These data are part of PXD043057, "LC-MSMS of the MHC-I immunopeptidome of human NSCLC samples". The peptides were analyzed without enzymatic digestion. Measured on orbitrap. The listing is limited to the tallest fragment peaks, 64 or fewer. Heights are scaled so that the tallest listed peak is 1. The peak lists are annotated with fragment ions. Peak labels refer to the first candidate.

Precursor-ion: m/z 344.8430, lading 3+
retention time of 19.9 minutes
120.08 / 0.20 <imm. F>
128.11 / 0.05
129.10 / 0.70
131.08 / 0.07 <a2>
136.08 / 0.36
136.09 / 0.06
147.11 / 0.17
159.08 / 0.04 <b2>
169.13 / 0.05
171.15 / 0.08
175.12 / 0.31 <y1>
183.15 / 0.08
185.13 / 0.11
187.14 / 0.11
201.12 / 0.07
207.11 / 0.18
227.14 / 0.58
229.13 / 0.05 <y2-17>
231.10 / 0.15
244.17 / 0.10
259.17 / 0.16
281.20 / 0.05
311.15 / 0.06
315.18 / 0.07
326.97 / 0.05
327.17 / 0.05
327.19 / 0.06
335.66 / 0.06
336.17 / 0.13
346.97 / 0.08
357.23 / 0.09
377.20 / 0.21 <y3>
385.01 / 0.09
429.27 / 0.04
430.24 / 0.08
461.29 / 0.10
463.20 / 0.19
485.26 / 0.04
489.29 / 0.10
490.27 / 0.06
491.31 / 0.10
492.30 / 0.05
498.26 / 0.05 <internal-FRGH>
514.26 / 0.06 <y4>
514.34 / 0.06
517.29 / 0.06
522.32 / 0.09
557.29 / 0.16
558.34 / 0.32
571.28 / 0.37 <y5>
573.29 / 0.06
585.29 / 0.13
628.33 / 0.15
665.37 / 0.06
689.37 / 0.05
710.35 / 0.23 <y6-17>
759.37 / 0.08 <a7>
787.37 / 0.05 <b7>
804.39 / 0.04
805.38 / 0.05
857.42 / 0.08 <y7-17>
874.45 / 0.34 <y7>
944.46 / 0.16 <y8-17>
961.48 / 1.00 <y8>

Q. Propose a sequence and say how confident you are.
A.
1. ASFRGHMAR (prob. 0.99)

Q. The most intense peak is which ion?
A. m/z 961.48 corresponds to y8, i.e. the last 8 residues (SFRGHMAR), charge 1+.

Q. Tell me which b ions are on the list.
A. b2 and b7.

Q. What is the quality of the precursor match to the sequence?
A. theoretical_mz=344.8434; error=-1.1 ppm.

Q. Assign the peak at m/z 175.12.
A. The ion y1 gives the peak at m/z 175.12; it corresponds to the last residue (R), charge 1+.